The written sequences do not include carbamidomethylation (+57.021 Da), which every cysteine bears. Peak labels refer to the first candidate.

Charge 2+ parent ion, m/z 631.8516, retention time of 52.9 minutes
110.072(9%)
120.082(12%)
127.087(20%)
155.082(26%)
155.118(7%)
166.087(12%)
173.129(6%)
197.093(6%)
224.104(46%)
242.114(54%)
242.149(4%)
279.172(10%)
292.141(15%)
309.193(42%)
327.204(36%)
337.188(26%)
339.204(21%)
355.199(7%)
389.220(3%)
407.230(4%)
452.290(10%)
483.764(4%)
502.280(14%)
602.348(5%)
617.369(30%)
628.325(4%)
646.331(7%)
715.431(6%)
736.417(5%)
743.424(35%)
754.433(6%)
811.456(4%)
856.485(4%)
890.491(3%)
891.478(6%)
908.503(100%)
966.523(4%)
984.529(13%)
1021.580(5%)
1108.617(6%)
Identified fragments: 166.09 is y1, 279.17 is y2, 407.23 is y3, 617.37 is y5, 754.43 is y6, 811.46 is y7, 908.50 is y8, 1021.58 is y9, 1108.62 is y10, 155.08 is b2, 242.11 is b3, 355.20 is b4, 646.33 is b7, 984.53 is b10, 389.22 is y3-H2O, 891.48 is y8-NH3, 224.10 is b3-H2O, 337.19 is b4-H2O, 628.33 is b7-H2O, 966.52 is b10-H2O, 483.76 is b10-H2O++, 127.09 is a2, 327.20 is a4, 242.15 is internal LQ, 292.14 is internal PGH, 339.20 is internal PLQ, 452.29 is internal PLQL, 502.28 is internal PGHPL, 110.07 is H immonium, 120.08 is F immonium
Candidates:
- GPSIPGHPLQLF - confident, 99%
Molecular formula: C60H91N15O15
Monoisotopic mass: 1261.6819 Da
Precursor mass error: +5.3 ppm
Intensity explained: 81%
From protein: von Willebrand factor A domain-containing protein 5A (VWA5A, O00534)
Stretches of unproven order: G1-P2, P8-L9

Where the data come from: The material is from Homo sapiens. Which fragmentation method? HCD.